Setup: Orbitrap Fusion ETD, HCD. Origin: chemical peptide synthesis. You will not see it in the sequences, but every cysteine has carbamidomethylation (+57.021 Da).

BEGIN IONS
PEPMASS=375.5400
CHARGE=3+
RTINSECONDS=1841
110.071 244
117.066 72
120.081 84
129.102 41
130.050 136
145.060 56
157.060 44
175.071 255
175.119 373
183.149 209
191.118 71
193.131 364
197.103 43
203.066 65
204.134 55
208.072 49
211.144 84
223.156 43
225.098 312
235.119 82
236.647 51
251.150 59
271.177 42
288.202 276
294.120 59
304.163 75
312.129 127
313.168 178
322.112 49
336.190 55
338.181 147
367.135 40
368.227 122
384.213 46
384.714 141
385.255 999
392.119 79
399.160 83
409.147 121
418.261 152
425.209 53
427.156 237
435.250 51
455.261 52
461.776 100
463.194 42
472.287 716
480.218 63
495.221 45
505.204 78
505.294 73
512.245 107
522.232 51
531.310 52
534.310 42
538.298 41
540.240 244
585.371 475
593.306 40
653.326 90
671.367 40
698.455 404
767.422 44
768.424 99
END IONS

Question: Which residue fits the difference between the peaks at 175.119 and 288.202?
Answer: Gap: 113.083 | Match: leucine or isoleucine (L/I) | Residue mass: 113.084

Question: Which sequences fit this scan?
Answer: DSSHLLSPLR (secure, 99%)

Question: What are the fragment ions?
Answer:
m/z 175.119: y1
m/z 288.202: y2
m/z 385.255: y3
m/z 193.131: y3^2
m/z 472.287: y4
m/z 236.647: y4^2
m/z 585.371: y5
m/z 698.455: y6
m/z 418.261: y7^2
m/z 461.776: y8^2
m/z 505.294: y9^2
m/z 203.066: b2
m/z 427.156: b4
m/z 540.240: b5
m/z 653.326: b6
m/z 271.177: y2-NH3
m/z 368.227: y3-NH3
m/z 455.261: y4-NH3
m/z 409.147: b4-H2O
m/z 522.232: b5-H2O
m/z 175.071: a2
m/z 399.160: a4
m/z 512.245: a5
m/z 183.149: internal PL-CO
m/z 197.103: internal SH-CO
m/z 211.144: internal PL
m/z 223.156: internal HL-CO
m/z 225.098: internal SH
m/z 251.150: internal HL
m/z 294.120: internal SSH-H2O
m/z 312.129: internal SSH
m/z 338.181: internal SHL
m/z 425.209: internal SSHL
m/z 110.071: imm H